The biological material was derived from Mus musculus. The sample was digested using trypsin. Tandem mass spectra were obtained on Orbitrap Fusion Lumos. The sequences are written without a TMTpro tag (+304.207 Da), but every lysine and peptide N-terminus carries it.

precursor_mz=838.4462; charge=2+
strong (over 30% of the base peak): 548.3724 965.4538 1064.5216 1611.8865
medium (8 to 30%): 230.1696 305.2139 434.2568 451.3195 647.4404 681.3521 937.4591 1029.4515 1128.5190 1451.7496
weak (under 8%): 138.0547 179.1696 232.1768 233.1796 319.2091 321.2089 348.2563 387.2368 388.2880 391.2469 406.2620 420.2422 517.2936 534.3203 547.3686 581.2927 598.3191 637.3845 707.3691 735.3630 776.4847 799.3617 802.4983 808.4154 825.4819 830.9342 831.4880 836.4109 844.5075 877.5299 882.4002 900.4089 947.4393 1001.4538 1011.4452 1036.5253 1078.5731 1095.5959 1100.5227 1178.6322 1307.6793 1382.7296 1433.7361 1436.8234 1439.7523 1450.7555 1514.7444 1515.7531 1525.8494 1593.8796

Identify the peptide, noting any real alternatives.
EM[Oxidation]W[Dioxidation]TEVPK [0.90]

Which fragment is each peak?
y1+	451.32
y2+	548.37
y3+	647.44
y4+	776.48
y5+	877.53
y6+	1095.60
b1+	434.26
b2+	581.29
b3+	799.36
b4+	900.41
b5+	1029.45
b6+	1128.52
y6-NH3+	1078.57
y7-CH4SO+	1178.63
b2-CH4SO+	517.29
b3-CH4SO+	735.36
b4-CH4SO+	836.41
b4-H2O+	882.40
b5-CH4SO+	965.45
b5-H2O+	1011.45
b6-CH4SO+	1064.52
a1+	406.26
a5+	1001.45
a6+	1100.52
whole tag	305.21

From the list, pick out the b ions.
b1, b2, b3, b4, b5 and b6.

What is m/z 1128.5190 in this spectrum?
You are looking at b6+ at m/z 1128.5190, which corresponds to the first 6 residues (EMWTEV), charge 1+.

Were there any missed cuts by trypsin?
Missed cleavages: none.

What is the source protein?
Small nuclear ribonucleoprotein Sm D2 (Snrpd2, P62317), residues 72 to 79.